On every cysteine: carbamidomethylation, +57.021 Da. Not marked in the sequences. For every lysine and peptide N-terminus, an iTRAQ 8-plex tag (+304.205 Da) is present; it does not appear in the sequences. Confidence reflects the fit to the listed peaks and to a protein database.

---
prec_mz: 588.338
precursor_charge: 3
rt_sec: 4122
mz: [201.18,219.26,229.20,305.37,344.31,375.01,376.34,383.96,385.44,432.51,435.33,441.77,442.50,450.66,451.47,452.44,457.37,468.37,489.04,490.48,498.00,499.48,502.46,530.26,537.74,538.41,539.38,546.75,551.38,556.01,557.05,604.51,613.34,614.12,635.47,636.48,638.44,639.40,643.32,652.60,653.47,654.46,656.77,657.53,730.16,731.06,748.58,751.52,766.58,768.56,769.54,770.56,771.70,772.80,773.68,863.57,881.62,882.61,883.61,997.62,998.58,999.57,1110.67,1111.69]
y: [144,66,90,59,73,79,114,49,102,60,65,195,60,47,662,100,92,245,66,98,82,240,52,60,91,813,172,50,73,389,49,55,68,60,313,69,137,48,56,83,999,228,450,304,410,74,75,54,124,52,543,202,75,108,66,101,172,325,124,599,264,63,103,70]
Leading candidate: YTSILDLDSK - confident
Modifications: only the fixed ones
Elemental formula: C65[13C]14H131N17[15N]2O25
Calculated mass: 1761.9974 Da
Intensity explained: 73%
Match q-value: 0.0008
Precursor neutral mass: 1761.992 Da
Residues the ladder does not order: T2-I4
Labelled peaks: y1 at 451.47, y2 at 538.41, y3 at 653.47, y4 at 766.58, y4(2+) at 383.96, y5 at 881.62, y6(2+) at 498.00, b1 at 468.37, b4 at 769.54, b4(2+) at 385.44, b5 at 882.61, b6 at 997.62, b6(2+) at 499.48, b7 at 1110.67, b7(2+) at 556.01, b8(2+) at 613.34, b9(2+) at 656.77, y3-H2O at 635.47, y4-H2O at 748.58, y5-H2O at 863.57, b2-H2O at 551.38, b3-H2O at 638.44, b4-H2O at 751.52, b6-H2O(2+) at 490.48, b8-H2O(2+) at 604.51, y1 M+1 at 452.44, y2 M+1 at 539.38, b3-H2O M+1 at 639.40, y3 M+1 at 654.46, b4 M+1 at 770.56, b5 M+1 at 883.61, b6 M+1 at 998.58, b7 M+1 at 1111.69

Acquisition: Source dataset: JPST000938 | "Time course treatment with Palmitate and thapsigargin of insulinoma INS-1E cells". The sample under study is from Rattus rattus. Sample conditions: material: INS-1E insulinoma cells; strain: INS-1E. Cleaved with trypsin. Recorded with CID fragmentation (instrument: LTQ Orbitrap Velos). Expect fragment mass errors of up to 0.5 m/z.